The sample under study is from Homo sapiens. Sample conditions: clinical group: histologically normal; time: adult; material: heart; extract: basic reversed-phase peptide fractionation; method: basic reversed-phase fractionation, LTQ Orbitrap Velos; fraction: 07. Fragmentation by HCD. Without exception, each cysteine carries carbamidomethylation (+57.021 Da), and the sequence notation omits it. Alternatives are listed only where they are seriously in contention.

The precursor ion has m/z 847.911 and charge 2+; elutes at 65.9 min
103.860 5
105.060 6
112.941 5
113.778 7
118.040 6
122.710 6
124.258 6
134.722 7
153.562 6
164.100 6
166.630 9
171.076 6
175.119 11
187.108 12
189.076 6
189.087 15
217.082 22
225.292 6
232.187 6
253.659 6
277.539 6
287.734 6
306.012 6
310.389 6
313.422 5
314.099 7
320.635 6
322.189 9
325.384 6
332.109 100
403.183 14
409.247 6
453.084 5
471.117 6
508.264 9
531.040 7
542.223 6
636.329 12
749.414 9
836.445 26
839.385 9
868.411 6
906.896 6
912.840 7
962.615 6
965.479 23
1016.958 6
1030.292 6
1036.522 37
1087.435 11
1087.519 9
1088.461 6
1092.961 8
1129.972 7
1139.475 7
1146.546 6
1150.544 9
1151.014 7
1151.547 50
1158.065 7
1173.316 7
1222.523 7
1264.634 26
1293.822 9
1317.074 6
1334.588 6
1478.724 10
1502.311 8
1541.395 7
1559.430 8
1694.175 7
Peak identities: 175.12 is y1, 322.19 is y2, 508.26 is y3, 636.33 is y4, 749.41 is y5, 836.45 is y6, 965.48 is y7, 1036.52 is y8, 1151.55 is y9, 1264.63 is y10, 1478.72 is y12, 217.08 is b2, 332.11 is b3, 314.10 is b3-H2O, 189.09 is a2, 839.39 is precursor-NH3++
Candidates, best first:
- SEDVLDAESIQWFR, 99%
PTMs: none
Formula: C75H111N19O26
Monoisotopic mass: 1693.7948 Da
Matched intensity: 50%
Bonds covered: 12 of 13
Taxon: Homo sapiens
Observed mass: 1693.807 Da